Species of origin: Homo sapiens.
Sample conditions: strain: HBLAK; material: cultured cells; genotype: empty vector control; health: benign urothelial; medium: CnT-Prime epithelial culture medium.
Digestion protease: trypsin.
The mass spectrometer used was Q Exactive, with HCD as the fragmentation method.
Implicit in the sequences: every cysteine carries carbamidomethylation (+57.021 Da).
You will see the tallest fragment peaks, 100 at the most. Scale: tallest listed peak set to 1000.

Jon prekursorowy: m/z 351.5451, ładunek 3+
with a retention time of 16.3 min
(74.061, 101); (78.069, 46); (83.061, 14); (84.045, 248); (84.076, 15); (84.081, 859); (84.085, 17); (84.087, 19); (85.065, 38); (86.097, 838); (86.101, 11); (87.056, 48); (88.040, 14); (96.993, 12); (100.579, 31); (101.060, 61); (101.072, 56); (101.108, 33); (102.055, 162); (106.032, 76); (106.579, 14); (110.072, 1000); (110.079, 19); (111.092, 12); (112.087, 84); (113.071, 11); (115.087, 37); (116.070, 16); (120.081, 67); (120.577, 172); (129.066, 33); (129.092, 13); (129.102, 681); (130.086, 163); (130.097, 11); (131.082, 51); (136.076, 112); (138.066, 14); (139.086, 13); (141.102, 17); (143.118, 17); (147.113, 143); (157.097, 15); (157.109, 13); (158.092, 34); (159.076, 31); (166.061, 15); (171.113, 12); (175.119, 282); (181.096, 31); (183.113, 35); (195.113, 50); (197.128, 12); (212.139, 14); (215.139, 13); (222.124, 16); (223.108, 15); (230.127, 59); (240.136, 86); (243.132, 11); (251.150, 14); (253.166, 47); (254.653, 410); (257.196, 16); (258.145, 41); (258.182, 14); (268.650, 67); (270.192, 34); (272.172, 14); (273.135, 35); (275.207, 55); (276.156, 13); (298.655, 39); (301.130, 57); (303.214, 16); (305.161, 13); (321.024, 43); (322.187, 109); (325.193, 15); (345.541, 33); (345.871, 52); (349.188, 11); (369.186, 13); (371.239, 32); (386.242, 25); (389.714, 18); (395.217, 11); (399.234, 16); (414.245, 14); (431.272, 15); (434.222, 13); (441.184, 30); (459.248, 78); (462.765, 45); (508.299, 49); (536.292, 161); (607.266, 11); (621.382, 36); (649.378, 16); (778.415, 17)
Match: IREHLEKK
Confidence in the match: near certain
Modified residues: none | Formula: C46H81N15O13 | Calculated mass: 1051.6138 Da | Intensity explained: 64% | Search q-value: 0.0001
Peaks accounted for:
| m/z | ion |
|---|---|
| 74.061 | y(1)²⁺ |
| 84.045 | immonium E-H2O |
| 84.081 | immonium K-NH3 |
| 86.097 | immonium L/I |
| 101.108 | immonium K |
| 102.055 | immonium E |
| 110.072 | immonium H |
| 112.087 | immonium R-NH3 |
| 129.102 | y(1)-H2O |
| 130.086 | y(1)-NH3 |
| 147.113 | y(1) |
| 253.166 | b(2)-NH3 |
| 257.196 | y(2)-H2O |
| 258.182 | y(2)-NH3 |
| 268.650 | b(4)²⁺ |
| 270.192 | b(2) |
| 275.207 | y(2) |
| 325.193 | b(5)²⁺ |
| 345.541 | prec-H2O³⁺ |
| 345.871 | prec-NH3³⁺ |
| 371.239 | a(3) |
| 386.242 | y(3)-H2O |
| 389.714 | b(6)²⁺ |
| 399.234 | b(3) |
| 508.299 | a(4) |
| 536.292 | b(4) |
| 621.382 | a(5) |
| 649.378 | b(5) |
| 778.415 | b(6) |